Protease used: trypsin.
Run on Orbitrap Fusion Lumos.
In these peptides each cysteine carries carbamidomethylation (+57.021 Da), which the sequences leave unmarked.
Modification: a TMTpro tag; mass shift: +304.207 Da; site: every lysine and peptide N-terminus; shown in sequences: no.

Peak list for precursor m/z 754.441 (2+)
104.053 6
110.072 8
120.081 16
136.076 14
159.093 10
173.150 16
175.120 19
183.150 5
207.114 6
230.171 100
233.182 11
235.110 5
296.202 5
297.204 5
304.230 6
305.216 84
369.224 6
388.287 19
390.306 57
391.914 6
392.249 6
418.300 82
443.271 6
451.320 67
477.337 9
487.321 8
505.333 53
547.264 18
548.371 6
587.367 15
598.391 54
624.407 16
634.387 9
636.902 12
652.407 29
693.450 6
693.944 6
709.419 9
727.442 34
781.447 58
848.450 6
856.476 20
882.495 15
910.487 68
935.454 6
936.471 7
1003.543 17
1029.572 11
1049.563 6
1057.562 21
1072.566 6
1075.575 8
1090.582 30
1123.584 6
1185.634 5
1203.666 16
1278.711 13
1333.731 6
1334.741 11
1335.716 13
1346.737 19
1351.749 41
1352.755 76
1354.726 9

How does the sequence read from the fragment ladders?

With m/z 754.441 and charge 2+, the precursor has a neutral mass of 1506.867 Da.

y ions, from the C-terminus, starting at water plus a proton (19.018):
y1 451.320: +432.302 = K(+304.21)
y2 598.391: +147.071 = F
y3 727.442: +129.051 = E
y4 856.476: +129.034 = E
y5 1003.543: +147.067 = F
y6 1090.582: +87.039 = S
Beyond the last y ion, up to the whole peptide (MH+): 417.29 = L/I with the terminal +304.21

b series, read from the N-terminus, beginning at a proton (1.007):
b1 418.300: +417.293 = L/I with the terminal +304.21
b2 505.333: +87.033 = S
b3 652.407: +147.074 = F
b4 781.447: +129.040 = E
b5 910.487: +129.040 = E
b6 1057.562: +147.075 = F
From the last b ion up to MH+ less water: 432.30 = K(+304.21)

The match is LSFEEFK (calculated mass 1506.858 Da). The masses do not tell L from I, so that choice is not read from the ladders.

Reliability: firm, 99%
Explained peaks: 120.081 = F immonium; 207.114 = internal SF-CO; 235.110 = internal SF; 305.216 = cleaved tag; 390.306 = a1; 418.300 = b1; 451.320 = y1; 477.337 = a2; 487.321 = b2-H2O; 505.333 = b2; 598.391 = y2; 624.407 = a3; 634.387 = b3-H2O; 652.407 = b3; 709.419 = y3-H2O; 727.442 = y3; 781.447 = b4; 856.476 = y4; 882.495 = a5; 910.487 = b5; 1003.543 = y5; 1057.562 = b6; 1072.566 = y6-H2O; 1090.582 = y6